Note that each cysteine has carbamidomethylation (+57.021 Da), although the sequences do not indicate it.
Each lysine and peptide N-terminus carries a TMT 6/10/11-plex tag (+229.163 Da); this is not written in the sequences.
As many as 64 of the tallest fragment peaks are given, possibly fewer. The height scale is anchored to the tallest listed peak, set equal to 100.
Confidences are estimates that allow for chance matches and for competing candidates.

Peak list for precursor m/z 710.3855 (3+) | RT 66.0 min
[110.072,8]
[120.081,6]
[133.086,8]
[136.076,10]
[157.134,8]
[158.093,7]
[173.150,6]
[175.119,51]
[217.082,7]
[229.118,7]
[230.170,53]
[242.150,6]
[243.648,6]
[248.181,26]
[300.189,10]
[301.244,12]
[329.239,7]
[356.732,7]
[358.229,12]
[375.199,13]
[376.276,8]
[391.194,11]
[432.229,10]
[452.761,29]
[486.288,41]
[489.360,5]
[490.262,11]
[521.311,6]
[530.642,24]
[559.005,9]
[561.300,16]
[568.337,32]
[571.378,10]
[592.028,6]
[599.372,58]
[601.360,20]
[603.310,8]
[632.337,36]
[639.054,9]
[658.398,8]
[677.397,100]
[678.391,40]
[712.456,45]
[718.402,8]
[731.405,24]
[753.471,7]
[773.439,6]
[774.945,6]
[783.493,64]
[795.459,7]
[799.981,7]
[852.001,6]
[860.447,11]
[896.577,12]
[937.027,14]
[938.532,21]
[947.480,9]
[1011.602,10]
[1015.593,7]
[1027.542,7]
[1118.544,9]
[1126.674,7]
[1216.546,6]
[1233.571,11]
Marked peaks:
- y1-NH3, 158.093
- y1, 175.119
- internal SE, 217.082
- internal ID, 229.118
- whole tag, 230.170
- internal QL, 242.150
- b1, 358.229
- y3, 391.194
- b2, 486.288
- y4, 490.262
- y5, 561.300
- a3, 571.378
- b3, 599.372
- y6, 632.337
- b4, 712.456
- y7, 731.405
- b5, 783.493
- y8, 860.447
- b6, 896.577
- y9, 947.480
- b7, 1011.602
- y11, 1118.544
- y12-NH3, 1216.546
- y12, 1233.571
Putative peptide: QQLLAIDGNSEVAAVTDR (confidence 0.99)
Molecular formula: C87[13C]4H154N25[15N]O32
Calculated monoisotopic mass: 2128.1327 Da
Share of listed intensity explained: 49%

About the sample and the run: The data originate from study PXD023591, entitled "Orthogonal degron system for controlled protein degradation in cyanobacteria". Biological source: Synechococcus elongatus PCC 7942 = FACHB-805. Recorded for this sample: strain: PCC 7942; method: TMT labelling, nanoLC-MS/MS Q Exactive HF-X, HCD DDA; mixed conditions: uninduced, 2 h induced, 4 h induced degron system (3 replicates each). Peptides were generated by digestion with trypsin.